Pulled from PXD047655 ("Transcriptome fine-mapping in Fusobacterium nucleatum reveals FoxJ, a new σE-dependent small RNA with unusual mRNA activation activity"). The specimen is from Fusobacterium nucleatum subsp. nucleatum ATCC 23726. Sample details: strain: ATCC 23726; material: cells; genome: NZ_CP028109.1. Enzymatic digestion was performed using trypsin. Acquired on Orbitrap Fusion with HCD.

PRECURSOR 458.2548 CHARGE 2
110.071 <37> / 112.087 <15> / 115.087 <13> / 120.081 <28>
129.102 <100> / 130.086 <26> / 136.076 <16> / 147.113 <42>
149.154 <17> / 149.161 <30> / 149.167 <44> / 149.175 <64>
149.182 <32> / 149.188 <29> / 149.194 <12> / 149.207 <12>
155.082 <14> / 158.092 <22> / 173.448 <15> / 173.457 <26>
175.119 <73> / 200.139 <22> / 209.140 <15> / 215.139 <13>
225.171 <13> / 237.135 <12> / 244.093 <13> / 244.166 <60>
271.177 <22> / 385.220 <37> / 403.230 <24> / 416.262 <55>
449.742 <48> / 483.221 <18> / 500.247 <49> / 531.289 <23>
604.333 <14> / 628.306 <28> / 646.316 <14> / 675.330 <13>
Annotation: imm R-NH3 at 112.087 | y1-NH3+ at 158.092 | y1+ at 175.119 | y2-NH3+ at 271.177 | b3+ at 385.220 | y3+ at 416.262 | precursor-NH3++ at 449.742 | b4-NH3+ at 483.221 | b4+ at 500.247 | y4+ at 531.289 | b5+ at 628.306 | y5+ at 646.316
Best hit: RIDN(deam)QLR
Reliability: almost certain, 99%
Runners-up: none
Elemental formula: C37H66N14O13
Theoretical neutral mass: 914.4934 Da
Matched intensity: 35%
Cleavages seen: 5 of 6
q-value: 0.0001
From protein: Protein translocase subunit SecA (secA, Q8RI93)
Stretches of unproven order: R1-I2